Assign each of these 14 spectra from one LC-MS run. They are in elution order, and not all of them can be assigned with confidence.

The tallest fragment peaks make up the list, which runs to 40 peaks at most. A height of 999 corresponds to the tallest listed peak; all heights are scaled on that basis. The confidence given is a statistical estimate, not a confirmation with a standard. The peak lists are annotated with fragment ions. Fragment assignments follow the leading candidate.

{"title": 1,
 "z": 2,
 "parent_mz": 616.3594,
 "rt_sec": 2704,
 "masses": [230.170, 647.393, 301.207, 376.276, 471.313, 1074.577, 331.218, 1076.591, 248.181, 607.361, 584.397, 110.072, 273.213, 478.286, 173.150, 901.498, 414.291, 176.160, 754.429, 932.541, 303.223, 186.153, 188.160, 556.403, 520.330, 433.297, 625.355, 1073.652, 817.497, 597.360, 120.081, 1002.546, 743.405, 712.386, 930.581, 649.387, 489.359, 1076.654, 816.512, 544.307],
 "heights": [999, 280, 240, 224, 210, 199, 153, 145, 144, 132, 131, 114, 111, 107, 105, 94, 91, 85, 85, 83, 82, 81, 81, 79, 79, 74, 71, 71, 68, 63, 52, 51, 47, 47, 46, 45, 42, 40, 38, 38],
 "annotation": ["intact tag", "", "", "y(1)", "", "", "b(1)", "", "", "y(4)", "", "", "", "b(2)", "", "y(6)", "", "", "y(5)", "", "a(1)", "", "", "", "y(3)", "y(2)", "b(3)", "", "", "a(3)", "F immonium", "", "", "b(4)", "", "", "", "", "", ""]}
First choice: (tmt)-TFFSSGK(tmt) (0.99)
Chemical formula: C52[13C]8H92N10[15N]2O15
Taxon: Mus musculus
Measured neutral mass: 1230.704 Da

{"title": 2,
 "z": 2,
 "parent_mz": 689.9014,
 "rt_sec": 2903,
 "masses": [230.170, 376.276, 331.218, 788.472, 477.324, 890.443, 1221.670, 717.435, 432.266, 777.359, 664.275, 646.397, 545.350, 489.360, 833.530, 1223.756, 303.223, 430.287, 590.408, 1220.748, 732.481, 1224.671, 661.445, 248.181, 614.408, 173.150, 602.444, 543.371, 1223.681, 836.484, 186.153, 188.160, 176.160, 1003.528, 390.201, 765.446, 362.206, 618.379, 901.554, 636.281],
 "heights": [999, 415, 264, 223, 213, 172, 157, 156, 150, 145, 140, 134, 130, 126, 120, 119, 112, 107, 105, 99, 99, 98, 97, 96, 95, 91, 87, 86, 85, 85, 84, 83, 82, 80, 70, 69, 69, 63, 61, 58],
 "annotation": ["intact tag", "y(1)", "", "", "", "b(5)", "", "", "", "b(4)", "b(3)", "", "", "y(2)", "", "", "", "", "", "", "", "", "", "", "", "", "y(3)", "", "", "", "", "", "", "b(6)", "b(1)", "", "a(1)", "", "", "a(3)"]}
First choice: (tmt)-C(cam)NC(cam)LLLK(tmt) (0.98)
Chemical formula: C54[13C]8H109N13[15N]2O15S2
Measured neutral mass: 1377.788 Da

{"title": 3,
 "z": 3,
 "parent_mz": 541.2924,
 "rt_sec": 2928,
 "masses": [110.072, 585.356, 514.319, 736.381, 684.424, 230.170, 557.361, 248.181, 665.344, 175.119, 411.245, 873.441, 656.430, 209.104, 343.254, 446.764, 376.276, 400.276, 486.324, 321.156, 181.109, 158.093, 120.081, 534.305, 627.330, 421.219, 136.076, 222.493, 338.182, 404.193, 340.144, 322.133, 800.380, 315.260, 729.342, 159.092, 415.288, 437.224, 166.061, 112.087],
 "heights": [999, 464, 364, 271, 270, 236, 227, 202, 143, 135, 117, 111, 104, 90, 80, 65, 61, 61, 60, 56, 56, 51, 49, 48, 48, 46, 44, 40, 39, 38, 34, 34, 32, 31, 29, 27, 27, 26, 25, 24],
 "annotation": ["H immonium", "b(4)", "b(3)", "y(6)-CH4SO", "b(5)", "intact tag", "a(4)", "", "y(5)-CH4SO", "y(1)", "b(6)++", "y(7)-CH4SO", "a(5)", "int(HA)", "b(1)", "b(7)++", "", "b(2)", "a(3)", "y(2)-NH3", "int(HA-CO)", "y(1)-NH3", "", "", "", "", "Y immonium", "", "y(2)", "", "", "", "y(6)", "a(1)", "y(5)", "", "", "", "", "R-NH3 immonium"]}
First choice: (tmt)-LGNAVHAM(ox)IMYR picked at isotope +1 (0.70) or (tmt)-LGNAVHAMIM(ox)YR picked at isotope +1 (0.25)
The fragments leave the site open.
Taxon: Mus musculus
Measured neutral mass: 1620.855 Da (M+1 peak)

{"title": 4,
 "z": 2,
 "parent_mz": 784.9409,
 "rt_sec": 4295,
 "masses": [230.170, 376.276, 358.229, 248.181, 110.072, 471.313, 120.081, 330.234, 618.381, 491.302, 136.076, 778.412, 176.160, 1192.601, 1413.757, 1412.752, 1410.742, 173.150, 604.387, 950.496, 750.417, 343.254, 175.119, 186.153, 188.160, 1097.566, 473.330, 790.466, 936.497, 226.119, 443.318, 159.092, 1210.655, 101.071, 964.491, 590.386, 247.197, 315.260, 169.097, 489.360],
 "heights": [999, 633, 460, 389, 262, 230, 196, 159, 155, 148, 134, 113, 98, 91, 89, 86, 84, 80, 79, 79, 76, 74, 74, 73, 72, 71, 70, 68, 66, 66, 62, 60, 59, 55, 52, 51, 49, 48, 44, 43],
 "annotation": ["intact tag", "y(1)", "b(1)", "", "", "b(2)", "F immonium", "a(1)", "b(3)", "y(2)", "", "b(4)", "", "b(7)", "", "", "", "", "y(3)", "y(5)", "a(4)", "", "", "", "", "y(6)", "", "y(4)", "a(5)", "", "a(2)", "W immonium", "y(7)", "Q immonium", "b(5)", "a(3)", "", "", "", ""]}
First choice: (tmt)-QLFC(cam)WLDK(tmt) picked at isotope +1 (0.50) or (tmt)-QLFC(cam)WIDK(tmt) picked at isotope +1 (0.50)
I/L variants: identical fragment masses.
Measured neutral mass: 1567.867 Da (M+1 peak)

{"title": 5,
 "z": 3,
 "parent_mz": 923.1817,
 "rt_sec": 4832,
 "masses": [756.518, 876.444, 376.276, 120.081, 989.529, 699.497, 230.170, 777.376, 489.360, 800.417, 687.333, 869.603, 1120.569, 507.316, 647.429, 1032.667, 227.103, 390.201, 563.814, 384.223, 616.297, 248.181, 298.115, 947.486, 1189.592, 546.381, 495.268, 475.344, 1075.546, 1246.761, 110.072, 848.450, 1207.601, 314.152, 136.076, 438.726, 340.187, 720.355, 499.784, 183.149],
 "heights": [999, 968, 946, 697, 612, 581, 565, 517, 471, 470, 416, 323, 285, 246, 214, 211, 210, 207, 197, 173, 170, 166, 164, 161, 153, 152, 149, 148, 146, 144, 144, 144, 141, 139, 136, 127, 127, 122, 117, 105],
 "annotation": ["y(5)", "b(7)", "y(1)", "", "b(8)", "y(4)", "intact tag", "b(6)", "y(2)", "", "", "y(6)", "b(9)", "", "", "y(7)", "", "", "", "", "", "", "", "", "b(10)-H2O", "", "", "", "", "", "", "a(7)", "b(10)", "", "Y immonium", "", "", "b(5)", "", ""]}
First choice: (tmt)-AC(cam)ASTGVIMSVNNSLYLGPILK(tmt) picked at isotope +1 (0.85) or (tmt)-AC(cam)ASTGVIMSVNN(deam)SLYLGPILK(tmt) (0.05) or (tmt)-AC(cam)ASTGVIMSVN(deam)NSLYLGPILK(tmt) (0.05)
A deamidated peptide is hard to tell from a heavier isotope of the unmodified one.
Chemical formula: C117[13C]8H210N28[15N]2O35S2
Taxon: Mus musculus
Measured neutral mass: 2766.523 Da (M+1 peak)

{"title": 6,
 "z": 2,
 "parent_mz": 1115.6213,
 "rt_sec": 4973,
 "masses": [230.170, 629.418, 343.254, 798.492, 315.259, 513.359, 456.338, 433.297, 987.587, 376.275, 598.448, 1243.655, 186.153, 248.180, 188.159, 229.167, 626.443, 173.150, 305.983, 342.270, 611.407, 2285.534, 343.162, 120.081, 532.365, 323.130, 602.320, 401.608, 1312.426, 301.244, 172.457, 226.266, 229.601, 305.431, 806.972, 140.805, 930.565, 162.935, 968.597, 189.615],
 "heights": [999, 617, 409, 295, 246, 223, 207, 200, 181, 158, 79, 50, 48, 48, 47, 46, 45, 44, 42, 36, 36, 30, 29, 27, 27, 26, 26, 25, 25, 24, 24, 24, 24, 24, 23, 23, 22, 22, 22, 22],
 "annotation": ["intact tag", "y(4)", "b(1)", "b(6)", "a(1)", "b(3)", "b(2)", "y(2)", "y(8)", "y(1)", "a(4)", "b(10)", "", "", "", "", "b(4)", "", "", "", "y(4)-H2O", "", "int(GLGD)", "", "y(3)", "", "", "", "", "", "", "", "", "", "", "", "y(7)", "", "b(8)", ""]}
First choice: (tmt)-ILGLGDLGC(cam)N(deam)GMGIPVGK(tmt) (0.90)
Chemical formula: C92[13C]8H170N22[15N]2O28S2
Taxon: Mus musculus
Measured neutral mass: 2229.228 Da

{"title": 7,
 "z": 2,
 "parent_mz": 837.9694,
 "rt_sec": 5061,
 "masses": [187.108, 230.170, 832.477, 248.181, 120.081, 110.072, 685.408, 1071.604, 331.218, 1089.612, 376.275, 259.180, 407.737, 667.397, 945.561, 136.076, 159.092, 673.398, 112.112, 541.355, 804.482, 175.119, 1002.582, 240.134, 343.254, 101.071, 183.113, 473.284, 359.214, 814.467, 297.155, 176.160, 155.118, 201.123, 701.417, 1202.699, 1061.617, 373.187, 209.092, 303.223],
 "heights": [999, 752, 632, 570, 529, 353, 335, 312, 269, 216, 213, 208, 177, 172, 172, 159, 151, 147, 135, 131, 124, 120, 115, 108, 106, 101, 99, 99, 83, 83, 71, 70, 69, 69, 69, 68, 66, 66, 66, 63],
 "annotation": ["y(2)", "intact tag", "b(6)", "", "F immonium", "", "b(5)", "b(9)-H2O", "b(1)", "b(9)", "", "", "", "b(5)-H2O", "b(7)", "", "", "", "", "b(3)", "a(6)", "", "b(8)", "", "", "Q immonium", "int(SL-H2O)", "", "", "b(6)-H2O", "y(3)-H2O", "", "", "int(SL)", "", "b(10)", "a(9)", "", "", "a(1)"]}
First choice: (tmt)-TPIGSFLGSLASQPA (0.99)
Chemical formula: C73[13C]4H124N17[15N]O23
Taxon: Mus musculus
Measured neutral mass: 1673.924 Da

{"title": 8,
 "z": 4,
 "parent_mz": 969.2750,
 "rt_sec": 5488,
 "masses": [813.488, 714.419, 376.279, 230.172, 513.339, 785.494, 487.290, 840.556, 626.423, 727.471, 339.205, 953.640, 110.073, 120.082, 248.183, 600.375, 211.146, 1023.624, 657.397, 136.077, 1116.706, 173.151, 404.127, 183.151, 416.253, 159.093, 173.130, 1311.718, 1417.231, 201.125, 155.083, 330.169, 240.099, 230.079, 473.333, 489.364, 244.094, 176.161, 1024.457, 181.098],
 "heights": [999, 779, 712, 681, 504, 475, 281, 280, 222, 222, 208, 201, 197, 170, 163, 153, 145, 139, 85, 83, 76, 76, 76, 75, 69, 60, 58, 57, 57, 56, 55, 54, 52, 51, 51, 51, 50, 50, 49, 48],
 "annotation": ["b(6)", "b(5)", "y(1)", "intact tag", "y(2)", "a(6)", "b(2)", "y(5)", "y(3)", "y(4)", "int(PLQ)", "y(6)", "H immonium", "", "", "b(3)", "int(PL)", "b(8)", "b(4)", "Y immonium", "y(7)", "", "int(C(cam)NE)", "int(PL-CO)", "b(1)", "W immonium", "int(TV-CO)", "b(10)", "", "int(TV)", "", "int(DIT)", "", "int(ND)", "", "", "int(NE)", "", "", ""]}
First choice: (tmt)-WALGGVPLQC(cam)NEMNDITVEQGTLYLLTLHK(tmt) picked at isotope +2 (0.90)
Chemical formula: C168[13C]8H281N41[15N]2O50S2
Taxon: Mus musculus
Measured neutral mass: 3873.071 Da (M+2 peak)

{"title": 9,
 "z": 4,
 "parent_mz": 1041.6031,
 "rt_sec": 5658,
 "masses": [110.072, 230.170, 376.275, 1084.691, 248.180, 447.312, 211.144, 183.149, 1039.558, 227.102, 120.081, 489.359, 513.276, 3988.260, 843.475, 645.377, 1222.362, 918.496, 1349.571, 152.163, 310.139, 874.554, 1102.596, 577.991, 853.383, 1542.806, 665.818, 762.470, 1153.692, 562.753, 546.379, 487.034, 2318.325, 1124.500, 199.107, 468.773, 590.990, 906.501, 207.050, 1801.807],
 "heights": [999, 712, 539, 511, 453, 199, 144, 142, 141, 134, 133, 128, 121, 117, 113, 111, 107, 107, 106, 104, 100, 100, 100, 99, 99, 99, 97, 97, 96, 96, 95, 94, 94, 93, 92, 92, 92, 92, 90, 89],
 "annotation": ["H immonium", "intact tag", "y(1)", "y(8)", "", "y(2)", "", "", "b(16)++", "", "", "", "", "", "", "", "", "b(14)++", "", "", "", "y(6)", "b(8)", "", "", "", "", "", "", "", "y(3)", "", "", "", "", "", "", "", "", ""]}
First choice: (tmt)-IAELEM(ox)GLLHLQQNIEIPEISLPIHPIITNVAK(tmt) picked at isotope +2 (0.90)
Chemical formula: C184[13C]8H320N44[15N]2O53S
Taxon: Mus musculus
Measured neutral mass: 4162.383 Da (M+2 peak)

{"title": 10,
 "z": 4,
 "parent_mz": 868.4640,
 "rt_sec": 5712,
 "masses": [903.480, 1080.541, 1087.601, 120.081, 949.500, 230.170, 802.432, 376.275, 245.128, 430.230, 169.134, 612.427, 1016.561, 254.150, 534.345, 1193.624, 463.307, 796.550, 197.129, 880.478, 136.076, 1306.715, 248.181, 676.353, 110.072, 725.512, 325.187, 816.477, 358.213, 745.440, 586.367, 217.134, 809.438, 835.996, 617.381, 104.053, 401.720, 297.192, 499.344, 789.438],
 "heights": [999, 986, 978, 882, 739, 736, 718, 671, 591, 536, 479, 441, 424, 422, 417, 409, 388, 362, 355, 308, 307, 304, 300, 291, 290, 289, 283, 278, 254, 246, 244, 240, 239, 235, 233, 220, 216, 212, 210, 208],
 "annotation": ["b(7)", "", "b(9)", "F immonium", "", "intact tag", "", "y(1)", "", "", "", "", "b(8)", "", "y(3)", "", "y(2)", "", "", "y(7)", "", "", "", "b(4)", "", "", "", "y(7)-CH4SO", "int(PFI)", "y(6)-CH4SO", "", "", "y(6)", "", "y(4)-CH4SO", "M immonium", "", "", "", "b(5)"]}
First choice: (tmt)-VSMELGGLAPFIVFDSANVDQAVAGAM(ox)ASK(tmt) picked at isotope +1 (0.85) or something unlisted (0.15)
Chemical formula: C148[13C]8H251N35[15N]2O47S2
Taxon: Mus musculus
Measured neutral mass: 3469.827 Da (M+1 peak)

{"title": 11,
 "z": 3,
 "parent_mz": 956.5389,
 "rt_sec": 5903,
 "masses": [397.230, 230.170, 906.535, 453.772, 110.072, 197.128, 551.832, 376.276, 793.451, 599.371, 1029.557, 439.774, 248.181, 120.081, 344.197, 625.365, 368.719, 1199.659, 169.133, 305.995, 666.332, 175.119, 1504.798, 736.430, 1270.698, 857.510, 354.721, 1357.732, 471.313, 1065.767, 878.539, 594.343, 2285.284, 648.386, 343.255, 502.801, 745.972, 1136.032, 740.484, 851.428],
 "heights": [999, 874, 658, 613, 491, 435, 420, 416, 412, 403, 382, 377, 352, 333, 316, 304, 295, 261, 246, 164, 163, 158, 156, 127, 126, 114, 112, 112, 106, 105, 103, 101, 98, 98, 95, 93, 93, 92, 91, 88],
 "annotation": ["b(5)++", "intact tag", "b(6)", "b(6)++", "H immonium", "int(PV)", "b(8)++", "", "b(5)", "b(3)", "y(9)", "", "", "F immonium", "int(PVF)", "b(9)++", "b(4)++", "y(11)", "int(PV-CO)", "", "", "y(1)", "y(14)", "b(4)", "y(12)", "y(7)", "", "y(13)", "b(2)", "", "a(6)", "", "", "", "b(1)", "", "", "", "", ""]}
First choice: (tmt)-LQQHGIPVFIFSAGIGDVLEEVIR picked at isotope +1 (0.99)
Chemical formula: C130[13C]4H213N32[15N]O36
Taxon: Mus musculus
Measured neutral mass: 2866.595 Da (M+1 peak)

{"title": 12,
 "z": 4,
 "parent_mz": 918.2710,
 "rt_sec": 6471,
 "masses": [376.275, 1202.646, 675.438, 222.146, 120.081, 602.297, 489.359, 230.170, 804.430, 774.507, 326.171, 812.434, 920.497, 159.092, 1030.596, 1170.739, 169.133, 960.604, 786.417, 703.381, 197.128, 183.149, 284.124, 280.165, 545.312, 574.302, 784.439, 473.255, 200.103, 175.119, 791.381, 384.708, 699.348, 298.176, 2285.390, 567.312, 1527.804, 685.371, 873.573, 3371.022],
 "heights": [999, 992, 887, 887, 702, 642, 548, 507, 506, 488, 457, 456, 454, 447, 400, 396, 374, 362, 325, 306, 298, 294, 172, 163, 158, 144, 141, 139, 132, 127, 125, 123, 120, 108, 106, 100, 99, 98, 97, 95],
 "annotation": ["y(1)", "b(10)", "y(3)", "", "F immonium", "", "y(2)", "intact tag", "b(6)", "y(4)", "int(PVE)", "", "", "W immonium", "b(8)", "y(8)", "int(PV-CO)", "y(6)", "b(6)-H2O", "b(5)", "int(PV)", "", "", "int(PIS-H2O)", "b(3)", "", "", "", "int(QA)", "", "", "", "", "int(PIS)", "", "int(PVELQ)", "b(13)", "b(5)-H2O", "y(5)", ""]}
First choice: (tmt)-LSDASTLIGDPVELQAVVEGFQPISVVWLK(tmt) picked at isotope +1 (0.90)
Chemical formula: C164[13C]8H276N36[15N]2O49
Taxon: Mus musculus
Measured neutral mass: 3669.055 Da (M+1 peak)

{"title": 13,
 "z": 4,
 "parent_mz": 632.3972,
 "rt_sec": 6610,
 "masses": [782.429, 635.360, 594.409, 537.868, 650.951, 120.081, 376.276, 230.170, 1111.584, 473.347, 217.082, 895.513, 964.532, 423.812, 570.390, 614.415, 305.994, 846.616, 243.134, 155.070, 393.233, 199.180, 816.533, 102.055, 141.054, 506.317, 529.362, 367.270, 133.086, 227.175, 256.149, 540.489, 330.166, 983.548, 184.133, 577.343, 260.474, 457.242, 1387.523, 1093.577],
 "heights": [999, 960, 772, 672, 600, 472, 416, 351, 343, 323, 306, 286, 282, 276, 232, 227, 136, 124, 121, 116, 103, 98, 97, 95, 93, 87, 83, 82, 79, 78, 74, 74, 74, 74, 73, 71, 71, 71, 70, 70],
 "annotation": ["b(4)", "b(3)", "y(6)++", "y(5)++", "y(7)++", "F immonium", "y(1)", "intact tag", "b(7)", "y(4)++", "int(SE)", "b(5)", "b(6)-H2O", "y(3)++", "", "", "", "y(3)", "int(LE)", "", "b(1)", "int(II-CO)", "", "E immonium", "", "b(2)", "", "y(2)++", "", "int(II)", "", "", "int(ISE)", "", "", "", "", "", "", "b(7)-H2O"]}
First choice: (tmt)-YLEFISEIIIEVLK(tmt)K(tmt) picked at isotope +2 (0.99)
Chemical formula: C113[13C]12H205N20[15N]3O30
Taxon: Mus musculus
Measured neutral mass: 2525.560 Da (M+2 peak)

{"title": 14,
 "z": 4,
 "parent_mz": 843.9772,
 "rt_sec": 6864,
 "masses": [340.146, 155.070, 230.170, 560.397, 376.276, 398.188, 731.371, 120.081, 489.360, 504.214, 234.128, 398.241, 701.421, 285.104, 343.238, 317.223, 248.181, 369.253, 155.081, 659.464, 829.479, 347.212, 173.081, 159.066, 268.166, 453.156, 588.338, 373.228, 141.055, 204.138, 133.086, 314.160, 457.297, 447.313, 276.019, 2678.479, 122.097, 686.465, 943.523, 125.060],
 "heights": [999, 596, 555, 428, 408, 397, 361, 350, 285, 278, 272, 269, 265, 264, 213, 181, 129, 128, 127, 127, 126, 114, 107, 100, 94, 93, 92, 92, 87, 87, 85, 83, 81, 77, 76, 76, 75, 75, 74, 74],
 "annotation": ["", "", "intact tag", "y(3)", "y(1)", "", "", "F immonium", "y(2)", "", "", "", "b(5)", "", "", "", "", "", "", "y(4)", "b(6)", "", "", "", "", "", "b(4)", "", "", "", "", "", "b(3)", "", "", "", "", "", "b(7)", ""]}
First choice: (tmt)-VAGMLQNFEGNAVAAIAGGLVDAEALVALK(tmt) picked at isotope +2 (0.90)
Chemical formula: C145[13C]8H254N36[15N]2O44S
Taxon: Mus musculus
Measured neutral mass: 3371.880 Da (M+2 peak)

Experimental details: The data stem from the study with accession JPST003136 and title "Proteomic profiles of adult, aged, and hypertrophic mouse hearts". Sample organism: Mus musculus. Sample conditions: strain: C57BL/6J; material: heart left ventricle. For digestion, trypsin was used. The instrument was Q Exactive, and the fragmentation method was HCD.